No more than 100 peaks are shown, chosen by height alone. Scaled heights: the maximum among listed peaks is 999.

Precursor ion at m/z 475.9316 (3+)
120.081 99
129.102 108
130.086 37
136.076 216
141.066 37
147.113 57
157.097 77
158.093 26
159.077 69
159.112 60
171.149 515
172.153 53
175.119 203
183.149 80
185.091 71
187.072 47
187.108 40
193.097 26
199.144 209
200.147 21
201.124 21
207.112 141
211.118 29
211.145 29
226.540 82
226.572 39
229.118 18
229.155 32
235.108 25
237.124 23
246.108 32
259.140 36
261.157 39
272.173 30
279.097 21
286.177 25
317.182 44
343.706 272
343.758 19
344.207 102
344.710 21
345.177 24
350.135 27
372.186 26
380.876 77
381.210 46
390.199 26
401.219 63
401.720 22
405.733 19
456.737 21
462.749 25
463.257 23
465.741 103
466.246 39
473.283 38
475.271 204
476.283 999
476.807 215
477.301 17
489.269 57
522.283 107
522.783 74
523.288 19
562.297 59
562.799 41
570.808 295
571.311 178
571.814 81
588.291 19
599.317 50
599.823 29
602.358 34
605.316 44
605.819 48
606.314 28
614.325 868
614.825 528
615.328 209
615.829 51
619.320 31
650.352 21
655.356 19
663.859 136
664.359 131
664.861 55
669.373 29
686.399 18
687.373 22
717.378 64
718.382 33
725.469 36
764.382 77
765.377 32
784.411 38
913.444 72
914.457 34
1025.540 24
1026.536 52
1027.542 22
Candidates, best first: {"VVSPIEDGRGQIR": "99%"}
Mods: none | Matched intensity: 61% | Cleavages seen: 9 of 12 | Species: Fervidobacterium pennivorans | Order not fixed by the main ion series: G8-R9, G10-I12
Peak assignments: 157.10 int SP-CO, 158.09 y1-NH3, 159.11 int VS-CO, 171.15 a2, 172.15 a2+i, 175.12 y1, 183.15 int PI-CO, 185.09 int SP, 187.11 int VS, 199.14 b2, 200.15 b2+i, 211.15 int PI, 286.18 b3, 343.71 y6^2, 344.21 y6^2+i, 344.71 y6^2+2i, 380.88 y10^3, 381.21 y10^3+i, 401.22 y7^2, 401.72 y7^2+i, 456.74 y8-H2O^2, 465.74 y8^2, 466.25 y8^2+i, 473.28 y4, 522.28 y9^2, 522.78 y9^2+i, 523.29 y9^2+2i, 562.30 y10-NH3^2, 562.80 y10-NH3^2+i, 570.81 y10^2, 571.31 y10^2+i, 571.81 y10^2+2i, 605.32 y11-H2O^2, 605.82 y11-H2O^2+i, 614.33 y11^2, 614.83 y11^2+i, 615.33 y11^2+2i, 615.83 y11^2+3i, 663.86 y12^2, 664.36 y12^2+i, 664.86 y12^2+2i, 669.37 y6-NH3, 686.40 y6, 784.41 y7-NH3, 913.44 y8-NH3, 1025.54 y9-H2O, 1026.54 y9-NH3, 1027.54 y9-NH3+i

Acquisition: The sample comes from Fervidobacterium pennivorans DSM 9078. The sample: strain: DSM 9078; genome: CP003260. Enzyme used for proteolysis: trypsin. Instrument of acquisition: Orbitrap Exploris 480.